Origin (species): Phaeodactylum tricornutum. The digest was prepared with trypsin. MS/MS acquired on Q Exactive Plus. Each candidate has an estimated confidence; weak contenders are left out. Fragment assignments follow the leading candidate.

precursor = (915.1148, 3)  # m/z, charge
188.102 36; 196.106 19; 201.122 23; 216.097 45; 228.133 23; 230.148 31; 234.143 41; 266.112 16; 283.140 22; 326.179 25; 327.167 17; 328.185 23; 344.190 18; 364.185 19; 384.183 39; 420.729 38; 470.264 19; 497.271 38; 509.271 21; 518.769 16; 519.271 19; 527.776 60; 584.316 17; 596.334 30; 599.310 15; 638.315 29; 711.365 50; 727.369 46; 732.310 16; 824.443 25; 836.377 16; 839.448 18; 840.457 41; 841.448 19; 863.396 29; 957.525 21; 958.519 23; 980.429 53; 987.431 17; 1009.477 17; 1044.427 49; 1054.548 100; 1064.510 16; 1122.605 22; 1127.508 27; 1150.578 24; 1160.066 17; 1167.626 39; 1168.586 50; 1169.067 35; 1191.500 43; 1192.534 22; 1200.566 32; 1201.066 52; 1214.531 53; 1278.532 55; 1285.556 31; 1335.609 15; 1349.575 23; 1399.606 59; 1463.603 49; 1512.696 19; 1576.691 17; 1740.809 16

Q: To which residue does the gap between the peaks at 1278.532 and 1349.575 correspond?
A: For a gap of 71.043, the match is alanine (A), with residue mass 71.037.

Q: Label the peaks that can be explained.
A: 234.143 (y2+); 509.271 (y4+); 638.315 (y5+); 1044.427 (y9+); 1191.500 (y10+); 1278.532 (y11+); 1349.575 (y12+); 1463.603 (y13+); 732.310 (y13++); 1576.691 (y14+); 1200.566 (y22++); 216.097 (b2+); 344.190 (b3+); 599.310 (b6+); 727.369 (b7+); 364.185 (b7++); 840.457 (b8+); 420.729 (b8++); 470.264 (b9++); 1054.548 (b10+); 527.776 (b10++); 1167.626 (b11+); 584.316 (b11++); 980.429 (y9-CH4SO+); 1214.531 (y11-CH4SO+); 1399.606 (y13-CH4SO+); 1512.696 (y14-CH4SO+); 836.377 (y15-H2O++); 1740.809 (y16-CH4SO+); 326.179 (b3-H2O+); 327.167 (b3-NH3+); 518.769 (b10-H2O++); 841.448 (b16-H2O++); 188.102 (a2+); 228.133 (int(IN)); 230.148 (int(TK)); 328.185 (int(LVD)); 384.183 (int(PSAQ)); 497.271 (int(PSAQL)); 596.334 (int(PSAQLV)); 519.271 (b10-H2O++ isotope); 1201.066 (y22++ isotope)

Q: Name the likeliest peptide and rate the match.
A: NTKPSAQLVDLINASFGSM[Oxidation]DEM[Oxidation]KSK (confidence 0.99)